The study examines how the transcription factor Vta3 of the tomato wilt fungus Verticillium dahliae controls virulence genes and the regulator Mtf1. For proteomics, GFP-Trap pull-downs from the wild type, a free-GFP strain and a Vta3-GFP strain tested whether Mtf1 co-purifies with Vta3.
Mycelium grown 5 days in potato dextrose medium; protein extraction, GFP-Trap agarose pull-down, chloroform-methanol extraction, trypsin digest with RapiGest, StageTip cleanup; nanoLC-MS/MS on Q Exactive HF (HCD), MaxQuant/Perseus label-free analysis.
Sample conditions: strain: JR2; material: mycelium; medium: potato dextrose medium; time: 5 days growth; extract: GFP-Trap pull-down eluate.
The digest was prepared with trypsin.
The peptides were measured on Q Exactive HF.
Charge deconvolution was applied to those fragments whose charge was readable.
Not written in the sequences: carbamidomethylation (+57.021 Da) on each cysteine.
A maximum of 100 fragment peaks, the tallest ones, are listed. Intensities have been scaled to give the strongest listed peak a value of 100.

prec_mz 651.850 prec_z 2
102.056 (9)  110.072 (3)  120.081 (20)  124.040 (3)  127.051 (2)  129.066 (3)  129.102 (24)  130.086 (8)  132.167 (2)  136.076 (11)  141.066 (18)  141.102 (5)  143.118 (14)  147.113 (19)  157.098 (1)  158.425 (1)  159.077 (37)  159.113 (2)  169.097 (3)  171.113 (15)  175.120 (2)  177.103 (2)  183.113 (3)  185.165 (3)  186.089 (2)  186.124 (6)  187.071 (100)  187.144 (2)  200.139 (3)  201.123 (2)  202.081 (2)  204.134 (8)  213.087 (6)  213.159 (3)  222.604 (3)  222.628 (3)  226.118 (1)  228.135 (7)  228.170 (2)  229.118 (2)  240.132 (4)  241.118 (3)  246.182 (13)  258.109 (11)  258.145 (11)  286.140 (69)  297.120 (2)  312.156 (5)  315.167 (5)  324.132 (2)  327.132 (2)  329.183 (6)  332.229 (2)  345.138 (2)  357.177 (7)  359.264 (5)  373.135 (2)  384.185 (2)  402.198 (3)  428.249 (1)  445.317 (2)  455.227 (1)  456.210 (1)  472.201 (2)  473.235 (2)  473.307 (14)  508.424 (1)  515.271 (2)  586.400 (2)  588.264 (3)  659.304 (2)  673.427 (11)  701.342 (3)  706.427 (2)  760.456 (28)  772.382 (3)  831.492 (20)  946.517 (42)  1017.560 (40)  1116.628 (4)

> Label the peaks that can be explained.
147.113 = y1 +K; 246.182 = y2 +V; 359.264 = y3 +I; 473.307 = y4 +N; 586.400 = y5 +L; 673.427 = y6 +S; 760.456 = y7 +S; 831.492 = y8 +A; 946.517 = y9 +D; 1017.560 = y10 +A; 1116.628 = y11 +V; 187.071 = b2 +GE; 286.140 = b3 +V; 357.177 = b4 +A; 472.201 = b5 +D; 129.102 = y1-H2O; 130.086 = y1-NH3; 228.170 = y2-H2O; 159.077 = a2; 258.145 = a3; 329.183 = a4; 143.118 = internal VA-CO; 171.113 = internal VA; 183.113 = internal SL-H2O; 185.165 = internal IV-CO; 200.139 = internal LN-CO; 201.123 = internal SL; 213.159 = internal IV; 228.135 = internal LN; 229.118 = internal EV; 258.109 = internal ADA; 315.167 = internal SLN; 345.138 = internal ADAS; 402.198 = internal SSLN; 428.249 = internal SLNI; 102.056 = immonium E

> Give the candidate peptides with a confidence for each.
GEVADASSLNIVK
Conf.: 0.99

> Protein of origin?
Peptidyl-prolyl cis-trans isomerase (BJF96_g9547, A0A2J8BQY5), residues 144 to 156.